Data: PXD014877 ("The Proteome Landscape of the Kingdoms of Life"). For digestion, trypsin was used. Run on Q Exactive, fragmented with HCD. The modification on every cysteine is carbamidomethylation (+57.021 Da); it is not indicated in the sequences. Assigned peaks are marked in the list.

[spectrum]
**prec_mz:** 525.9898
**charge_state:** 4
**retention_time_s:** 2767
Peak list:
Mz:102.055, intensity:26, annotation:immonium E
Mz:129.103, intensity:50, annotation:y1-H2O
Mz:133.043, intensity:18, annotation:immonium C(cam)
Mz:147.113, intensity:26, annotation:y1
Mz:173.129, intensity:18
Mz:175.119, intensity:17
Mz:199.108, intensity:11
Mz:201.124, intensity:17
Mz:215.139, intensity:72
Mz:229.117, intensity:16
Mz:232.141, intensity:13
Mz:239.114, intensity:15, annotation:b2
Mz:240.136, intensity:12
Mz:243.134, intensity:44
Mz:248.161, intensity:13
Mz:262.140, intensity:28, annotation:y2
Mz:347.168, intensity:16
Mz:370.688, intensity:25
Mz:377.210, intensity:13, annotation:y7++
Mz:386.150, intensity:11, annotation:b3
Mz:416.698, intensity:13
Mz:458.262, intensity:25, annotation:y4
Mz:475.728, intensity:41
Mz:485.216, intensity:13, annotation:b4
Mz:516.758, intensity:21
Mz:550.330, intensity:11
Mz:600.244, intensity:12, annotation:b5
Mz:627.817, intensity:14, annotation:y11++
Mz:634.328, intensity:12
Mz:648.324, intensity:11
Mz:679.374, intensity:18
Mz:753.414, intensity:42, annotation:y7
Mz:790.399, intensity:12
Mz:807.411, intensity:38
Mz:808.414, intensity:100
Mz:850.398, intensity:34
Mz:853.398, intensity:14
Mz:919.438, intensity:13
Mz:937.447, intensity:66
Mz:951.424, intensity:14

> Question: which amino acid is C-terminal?
That is lysine (K).

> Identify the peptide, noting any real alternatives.
THM[Oxidation]VDSCDEEKPPTPVDK
Estimated confidence: fairly high, 90%
Competing matches: n/a

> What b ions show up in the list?
b2, b3, b4 and b5.

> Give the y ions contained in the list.
y1, y2, y4, y7 and y11.